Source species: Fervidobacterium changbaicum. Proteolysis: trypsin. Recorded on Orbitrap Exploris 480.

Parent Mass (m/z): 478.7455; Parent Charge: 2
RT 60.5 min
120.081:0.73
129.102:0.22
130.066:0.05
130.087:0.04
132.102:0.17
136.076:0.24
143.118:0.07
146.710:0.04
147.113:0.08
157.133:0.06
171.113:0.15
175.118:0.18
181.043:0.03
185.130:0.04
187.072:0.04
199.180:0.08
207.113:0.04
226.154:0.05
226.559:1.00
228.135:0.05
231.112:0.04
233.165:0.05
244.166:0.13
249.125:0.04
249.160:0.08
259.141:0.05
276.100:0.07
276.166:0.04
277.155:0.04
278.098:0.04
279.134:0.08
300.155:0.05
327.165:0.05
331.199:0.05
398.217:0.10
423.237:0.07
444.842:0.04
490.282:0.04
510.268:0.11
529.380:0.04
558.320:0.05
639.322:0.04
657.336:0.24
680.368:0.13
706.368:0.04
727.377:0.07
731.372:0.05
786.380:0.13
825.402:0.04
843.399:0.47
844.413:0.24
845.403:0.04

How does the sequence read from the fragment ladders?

A precursor at m/z 478.7455 with charge 2+ means a neutral mass of 955.476 Da.

Here is the y series, read from the C-terminus and starting from water plus a proton (19.018):
y1 175.118: +156.100 = R
y2 276.166: +101.048 = T
y3 423.237: +147.071 = F
y4 510.268: +87.031 = S
y5 657.336: +147.068 = F
y6 786.380: +129.044 = E
y7 843.399: +57.019 = G
Subtract the last y ion from the whole peptide (MH+): 113.08 = L/I

b-ion series, N-terminus onward, starting at 1.007 (a proton):
b2 171.113: +170.106 = possibly A + V, or G + L/I (order not shown)
b3 300.155: +129.042 = E

The peptide in the match is LGEFSFTR, at 955.476 Da by calculation. The mass differences alone cannot distinguish L from I.

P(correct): 99%
Ions assigned:
120.081	immonium F
843.399	y7
657.336	y5
175.118	y1
171.113	b2
786.380	y6
510.268	y4
423.237	y3
143.118	a2
300.155	b3
259.141	y2-NH3
276.166	y2
639.322	y5-H2O